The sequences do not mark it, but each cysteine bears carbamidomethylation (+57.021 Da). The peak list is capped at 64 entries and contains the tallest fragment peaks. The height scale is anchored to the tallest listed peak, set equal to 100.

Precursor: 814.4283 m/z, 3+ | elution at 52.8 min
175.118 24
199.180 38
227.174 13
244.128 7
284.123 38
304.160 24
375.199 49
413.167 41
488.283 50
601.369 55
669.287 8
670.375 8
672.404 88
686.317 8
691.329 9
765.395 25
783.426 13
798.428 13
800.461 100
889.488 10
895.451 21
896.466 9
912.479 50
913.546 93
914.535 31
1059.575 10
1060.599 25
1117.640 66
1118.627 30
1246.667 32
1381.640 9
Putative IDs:
* LIDKAEQNPGEEGFLQALLAER, 0.99
PTMs: none; Chemical formula: C107H173N29O36; Calculated monoisotopic mass: 2440.2598 Da; Precursor mass error: +1.3 ppm; Matched intensity: 89%; Bonds covered: 15 of 21; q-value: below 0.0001; Species: Amycolatopsis mediterranei; Observed mass: 2440.263 Da; Stretches of unproven order: D3-E6, P9-E11
Fragment annotation: y1 = 175.118, a2 = 199.180, b2 = 227.174, DK internal = 244.128, PGE internal = 284.123, y2 = 304.160, y3 = 375.199, PGEE internal = 413.167, y4 = 488.283, y5 = 601.369, b6 = 670.375, y6 = 672.404, b13²⁺ = 691.329, y14²⁺ = 765.395, y7-NH3 = 783.426, b7 = 798.428, y7 = 800.461, b8-NH3 = 895.451, b8 = 912.479, y8 = 913.546, y9 = 1060.599, y10 = 1117.640, y11 = 1246.667, b13 = 1381.640

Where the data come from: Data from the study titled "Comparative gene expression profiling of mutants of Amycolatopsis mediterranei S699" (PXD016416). Species of origin: Amycolatopsis mediterranei S699. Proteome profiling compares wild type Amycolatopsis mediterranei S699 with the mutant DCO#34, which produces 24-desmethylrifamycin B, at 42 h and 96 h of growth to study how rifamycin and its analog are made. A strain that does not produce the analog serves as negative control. Recorded for this sample: material: cells. The protein sample was treated with trypsin for digestion. Instrument = Q Exactive.